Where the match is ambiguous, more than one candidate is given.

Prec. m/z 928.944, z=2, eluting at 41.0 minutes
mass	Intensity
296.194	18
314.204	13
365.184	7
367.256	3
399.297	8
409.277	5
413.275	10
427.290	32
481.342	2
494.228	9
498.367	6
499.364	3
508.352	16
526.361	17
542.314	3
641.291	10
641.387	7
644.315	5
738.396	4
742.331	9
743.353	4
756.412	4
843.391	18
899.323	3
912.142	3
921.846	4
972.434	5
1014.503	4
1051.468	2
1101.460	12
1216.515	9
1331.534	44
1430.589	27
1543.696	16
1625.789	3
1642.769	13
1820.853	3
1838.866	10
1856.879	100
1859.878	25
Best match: ITVLVDDEETTFEMSK [99%]
PTMs: none; Elemental formula: C80H129N17O31S; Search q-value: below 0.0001; From protein: Ring-1,2-phenylacetyl-CoA epoxidase subunit PaaE (SAMN05444388_101898, A0A1M5HKE0); Protein positions: 262-277; Organism: Flavobacterium johnsoniae
Fragment assignments:
* 296.194 = b3-H2O
* 314.204 = b3
* 365.184 = y3
* 399.297 = a4
* 409.277 = b4-H2O
* 413.275 = int. TVLV
* 427.290 = b4
* 494.228 = y4
* 498.367 = a5
* 508.352 = b5-H2O
* 526.361 = b5
* 641.291 = y5
* 641.387 = b6
* 738.396 = b7-H2O
* 742.331 = y6
* 756.412 = b7
* 843.391 = y7
* 972.434 = y8
* 1014.503 = b9
* 1101.460 = y9
* 1216.515 = y10
* 1331.534 = y11
* 1430.589 = y12
* 1543.696 = y13
* 1642.769 = y14
* 1856.879 = precursor

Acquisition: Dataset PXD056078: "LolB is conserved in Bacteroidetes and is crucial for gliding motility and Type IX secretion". The sample analysed here came from Flavobacterium johnsoniae. The peptides result from digestion with trypsin. For these measurements the instrument was timsTOF Pro.